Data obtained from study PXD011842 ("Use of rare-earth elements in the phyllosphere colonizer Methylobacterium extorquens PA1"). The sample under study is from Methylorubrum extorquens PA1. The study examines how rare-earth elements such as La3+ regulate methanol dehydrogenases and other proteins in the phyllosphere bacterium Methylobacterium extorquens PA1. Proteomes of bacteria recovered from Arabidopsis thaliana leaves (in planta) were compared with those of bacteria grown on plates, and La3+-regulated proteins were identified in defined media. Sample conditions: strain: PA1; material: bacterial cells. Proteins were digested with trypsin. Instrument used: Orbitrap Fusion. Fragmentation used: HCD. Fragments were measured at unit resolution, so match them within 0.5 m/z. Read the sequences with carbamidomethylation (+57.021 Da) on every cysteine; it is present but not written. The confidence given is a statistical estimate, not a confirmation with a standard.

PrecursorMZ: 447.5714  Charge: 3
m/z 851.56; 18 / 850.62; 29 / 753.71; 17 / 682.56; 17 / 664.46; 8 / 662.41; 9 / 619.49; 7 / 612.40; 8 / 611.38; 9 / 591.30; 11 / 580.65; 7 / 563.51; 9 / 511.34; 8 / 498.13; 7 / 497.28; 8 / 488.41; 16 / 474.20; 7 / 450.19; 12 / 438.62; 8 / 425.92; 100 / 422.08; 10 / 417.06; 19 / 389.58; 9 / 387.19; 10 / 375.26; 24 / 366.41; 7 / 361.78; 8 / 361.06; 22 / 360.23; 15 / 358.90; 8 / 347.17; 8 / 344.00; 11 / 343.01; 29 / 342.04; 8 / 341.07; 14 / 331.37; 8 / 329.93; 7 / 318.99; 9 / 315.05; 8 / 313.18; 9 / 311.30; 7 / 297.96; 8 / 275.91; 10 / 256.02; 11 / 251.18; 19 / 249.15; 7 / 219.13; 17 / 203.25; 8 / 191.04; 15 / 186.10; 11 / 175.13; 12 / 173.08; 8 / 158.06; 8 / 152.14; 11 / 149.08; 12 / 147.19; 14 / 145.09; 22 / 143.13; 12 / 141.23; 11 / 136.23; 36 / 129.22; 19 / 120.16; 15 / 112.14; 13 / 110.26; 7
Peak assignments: 425.92 = y8++ | 850.62 = y8 | 145.09 = b2 | 129.22 = y1-H2O | 851.56 = y8 isotope | 682.56 = y6 | 360.23 = b4 | 147.19 = y1 | 611.38 = y5 | 110.26 = imm H | 474.20 = b5-NH3
Suggested sequence: SGQSMPAATHLIK
Probability correct: 0.99
Modifications: none | Chemical formula: C57H97N17O18S | Monoisotopic mass: 1339.6918 Da | Explained intensity: 30% | Cleavages seen: 6 of 12